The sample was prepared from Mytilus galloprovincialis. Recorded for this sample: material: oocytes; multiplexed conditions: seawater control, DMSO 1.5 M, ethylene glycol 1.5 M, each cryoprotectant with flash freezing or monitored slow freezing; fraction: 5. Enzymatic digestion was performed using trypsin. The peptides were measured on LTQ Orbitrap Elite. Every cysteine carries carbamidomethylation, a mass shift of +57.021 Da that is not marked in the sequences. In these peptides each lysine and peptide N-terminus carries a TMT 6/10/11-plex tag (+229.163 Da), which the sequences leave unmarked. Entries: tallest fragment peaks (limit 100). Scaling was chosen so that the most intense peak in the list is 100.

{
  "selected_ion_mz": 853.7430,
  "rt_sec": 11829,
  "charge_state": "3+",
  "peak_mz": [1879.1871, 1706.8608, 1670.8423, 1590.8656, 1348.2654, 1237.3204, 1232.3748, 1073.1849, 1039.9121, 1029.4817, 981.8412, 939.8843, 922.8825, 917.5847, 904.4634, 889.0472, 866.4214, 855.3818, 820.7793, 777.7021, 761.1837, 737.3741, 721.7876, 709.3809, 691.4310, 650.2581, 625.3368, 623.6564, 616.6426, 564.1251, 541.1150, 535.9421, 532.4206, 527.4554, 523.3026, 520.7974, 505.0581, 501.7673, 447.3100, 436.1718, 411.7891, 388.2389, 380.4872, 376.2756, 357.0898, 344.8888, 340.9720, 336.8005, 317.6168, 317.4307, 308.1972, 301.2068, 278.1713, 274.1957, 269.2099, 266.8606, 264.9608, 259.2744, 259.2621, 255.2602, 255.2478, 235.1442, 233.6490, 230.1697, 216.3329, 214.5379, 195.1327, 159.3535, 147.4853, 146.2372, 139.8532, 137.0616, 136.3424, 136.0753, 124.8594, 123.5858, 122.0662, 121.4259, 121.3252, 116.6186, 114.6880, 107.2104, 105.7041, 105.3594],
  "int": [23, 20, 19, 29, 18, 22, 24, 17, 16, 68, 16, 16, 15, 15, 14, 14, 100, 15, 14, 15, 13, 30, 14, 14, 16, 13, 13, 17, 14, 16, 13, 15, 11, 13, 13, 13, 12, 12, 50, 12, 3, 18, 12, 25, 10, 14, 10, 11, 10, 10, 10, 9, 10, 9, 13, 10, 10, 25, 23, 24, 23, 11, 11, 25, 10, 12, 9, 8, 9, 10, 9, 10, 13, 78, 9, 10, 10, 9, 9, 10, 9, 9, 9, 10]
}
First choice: ASYWEYVYEDSMDMIAK
Estimated probability: 99%
Modified residues: only the fixed ones
Precursor error: -1.7 ppm
Backbone bonds with an ion: 8 of 16
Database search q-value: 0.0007
Species: Mytilus galloprovincialis
Ion assignments: imm(Y) = 136.0753; cleaved tag = 230.1697; b1 = 301.2068; y1 = 376.2756; b2 = 388.2389; y2 = 447.3100; a3 = 523.3026; y4 = 691.4310; a4 = 709.3809; b4 = 737.3741; b5 = 866.4214; b6 = 1029.4817